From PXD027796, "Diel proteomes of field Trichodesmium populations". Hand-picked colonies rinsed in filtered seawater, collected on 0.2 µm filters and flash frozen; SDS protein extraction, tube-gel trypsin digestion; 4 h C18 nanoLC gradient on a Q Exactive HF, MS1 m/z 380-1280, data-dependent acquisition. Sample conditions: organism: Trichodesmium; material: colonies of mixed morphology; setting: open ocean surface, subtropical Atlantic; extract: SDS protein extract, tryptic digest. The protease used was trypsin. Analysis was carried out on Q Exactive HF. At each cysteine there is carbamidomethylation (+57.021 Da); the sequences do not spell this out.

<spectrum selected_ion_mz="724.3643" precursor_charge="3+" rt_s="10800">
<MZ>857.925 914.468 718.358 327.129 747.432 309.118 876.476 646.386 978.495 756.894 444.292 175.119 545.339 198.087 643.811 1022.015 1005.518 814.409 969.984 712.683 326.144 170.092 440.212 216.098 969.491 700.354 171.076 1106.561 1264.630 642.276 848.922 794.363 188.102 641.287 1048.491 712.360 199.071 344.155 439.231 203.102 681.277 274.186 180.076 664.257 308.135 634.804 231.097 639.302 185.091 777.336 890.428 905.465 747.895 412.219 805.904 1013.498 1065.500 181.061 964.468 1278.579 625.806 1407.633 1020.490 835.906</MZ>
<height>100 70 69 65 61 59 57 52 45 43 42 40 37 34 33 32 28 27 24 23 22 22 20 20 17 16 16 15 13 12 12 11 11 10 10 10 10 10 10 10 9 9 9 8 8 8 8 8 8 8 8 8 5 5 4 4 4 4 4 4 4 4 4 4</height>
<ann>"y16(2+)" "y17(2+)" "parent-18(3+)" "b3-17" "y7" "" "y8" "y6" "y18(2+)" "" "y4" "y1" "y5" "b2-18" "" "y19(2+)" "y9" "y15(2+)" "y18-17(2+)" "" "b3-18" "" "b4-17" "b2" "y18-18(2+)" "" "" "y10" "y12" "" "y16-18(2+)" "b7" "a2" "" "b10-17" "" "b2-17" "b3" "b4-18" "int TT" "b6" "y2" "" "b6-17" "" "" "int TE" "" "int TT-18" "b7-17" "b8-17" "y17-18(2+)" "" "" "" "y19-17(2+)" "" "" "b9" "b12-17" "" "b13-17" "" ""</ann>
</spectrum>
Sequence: QSQLSDLIGTTEETTTGIVR, carrying a sodium ion in place of a proton (+21.982 Da) at an undetermined site
P(correct): 90%
Observed mass: 2170.071 Da